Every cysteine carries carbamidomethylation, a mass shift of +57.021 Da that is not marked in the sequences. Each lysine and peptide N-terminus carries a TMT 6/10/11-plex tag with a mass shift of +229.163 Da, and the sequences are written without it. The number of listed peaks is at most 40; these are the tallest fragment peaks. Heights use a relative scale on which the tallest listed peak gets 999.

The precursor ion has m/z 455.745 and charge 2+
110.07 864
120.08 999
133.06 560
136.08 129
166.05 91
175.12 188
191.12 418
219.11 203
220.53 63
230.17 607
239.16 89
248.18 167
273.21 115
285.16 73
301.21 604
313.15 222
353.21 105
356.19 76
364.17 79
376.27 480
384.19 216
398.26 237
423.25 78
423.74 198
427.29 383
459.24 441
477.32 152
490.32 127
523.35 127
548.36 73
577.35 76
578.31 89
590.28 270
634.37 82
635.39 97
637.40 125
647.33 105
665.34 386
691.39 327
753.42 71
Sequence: AYGGSIN
Conf.: 0.95
Monoisotopic mass: 909.4759 Da
Bond coverage: 4 of 6
Protein: Universal stress protein (DQK91_15410, A0A6P1ZFV4)
Neutral mass: 909.475 Da
Termini: one end was not made by the enzyme
Labelled peaks: [(230.17, "whole tag"), (301.21, "b1"), (133.06, "y1"), (665.34, "b5"), (136.08, "imm Y"), (273.21, "a1"), (647.33, "b5-H2O"), (578.31, "b4")]

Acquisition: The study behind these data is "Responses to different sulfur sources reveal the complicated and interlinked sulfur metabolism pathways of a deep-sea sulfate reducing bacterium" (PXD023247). Species of origin: Oceanidesulfovibrio marinus. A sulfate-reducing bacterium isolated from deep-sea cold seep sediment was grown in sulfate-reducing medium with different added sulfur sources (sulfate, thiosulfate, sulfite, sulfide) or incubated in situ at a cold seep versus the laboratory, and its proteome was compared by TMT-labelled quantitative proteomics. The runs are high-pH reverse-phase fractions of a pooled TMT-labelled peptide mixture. Sample conditions: run type: fraction series; strain: CS1; material: cells. Protein cleavage by trypsin. Spectra were acquired by HCD fragmentation; the instrument was Q Exactive Plus.